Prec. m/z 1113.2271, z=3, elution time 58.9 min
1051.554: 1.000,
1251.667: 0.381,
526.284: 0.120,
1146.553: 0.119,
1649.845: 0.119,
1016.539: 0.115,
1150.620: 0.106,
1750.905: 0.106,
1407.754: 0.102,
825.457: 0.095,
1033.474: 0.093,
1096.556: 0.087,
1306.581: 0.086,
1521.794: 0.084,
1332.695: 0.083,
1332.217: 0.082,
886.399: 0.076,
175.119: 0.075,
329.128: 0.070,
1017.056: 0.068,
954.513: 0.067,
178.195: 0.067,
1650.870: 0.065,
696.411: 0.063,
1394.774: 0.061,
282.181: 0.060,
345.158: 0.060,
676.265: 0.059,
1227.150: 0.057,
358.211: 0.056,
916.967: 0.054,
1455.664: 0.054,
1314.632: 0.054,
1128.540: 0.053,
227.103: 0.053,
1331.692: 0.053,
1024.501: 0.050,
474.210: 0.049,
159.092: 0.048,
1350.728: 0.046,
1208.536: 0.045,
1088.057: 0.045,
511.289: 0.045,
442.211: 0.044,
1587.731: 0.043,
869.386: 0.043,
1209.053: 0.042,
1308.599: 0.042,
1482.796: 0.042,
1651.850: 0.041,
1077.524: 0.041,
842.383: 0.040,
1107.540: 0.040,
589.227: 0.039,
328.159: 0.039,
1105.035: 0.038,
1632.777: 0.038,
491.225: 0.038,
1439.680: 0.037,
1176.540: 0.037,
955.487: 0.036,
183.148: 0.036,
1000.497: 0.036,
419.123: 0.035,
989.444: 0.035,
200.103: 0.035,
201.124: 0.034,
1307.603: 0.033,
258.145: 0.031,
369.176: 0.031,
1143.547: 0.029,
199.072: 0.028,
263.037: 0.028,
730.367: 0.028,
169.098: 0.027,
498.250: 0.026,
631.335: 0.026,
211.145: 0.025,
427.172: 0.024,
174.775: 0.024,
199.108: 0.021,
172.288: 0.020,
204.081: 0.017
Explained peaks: y9 (1051.554) | y11 (1251.667) | y9^2+ (526.284) | b10 (1146.553) | y16 (1649.845) | y20^2+ (1016.539) | y10 (1150.620) | y17 (1750.905) | y13 (1407.754) | y7 (825.457) | b9 (1033.474) | y21^2+ (1096.556) | b11 (1306.581) | y14 (1521.794) | b8 (886.399) | y1 (175.119) | int C(cam)PA (329.128) | y8 (954.513) | y6 (696.411) | int PAL (282.181) | b3 (345.158) | b6 (676.265) | int PIF (358.211) | b10-H2O (1128.540) | int PE (227.103) | y25^2+ (1331.692) | b4 (474.210) | y12 (1350.728) | y21-NH3^2+ (1088.057) | int PALTGA (511.289) | int IC(cam)PA (442.211) | b14 (1587.731) | p-NH3^3+ (1107.540) | b5 (589.227) | int PI-CO (183.148) | int C(pam)ED (419.123) | int VT (201.124) | int GVT (258.145) | int PA (169.098) | int PI (211.145) | int PE-CO (199.108)
Peptide matches:
#1 LGC(pam)EDSPIFIC(cam)PALTGANGVTVPEEGLTLHR	medium, 70%
#2 anything else	very low, 30%

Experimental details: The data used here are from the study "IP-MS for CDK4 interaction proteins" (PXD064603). Biological source: Homo sapiens. The protease used was trypsin. Tandem mass spectra were obtained on Orbitrap Fusion Lumos by means of HCD fragmentation.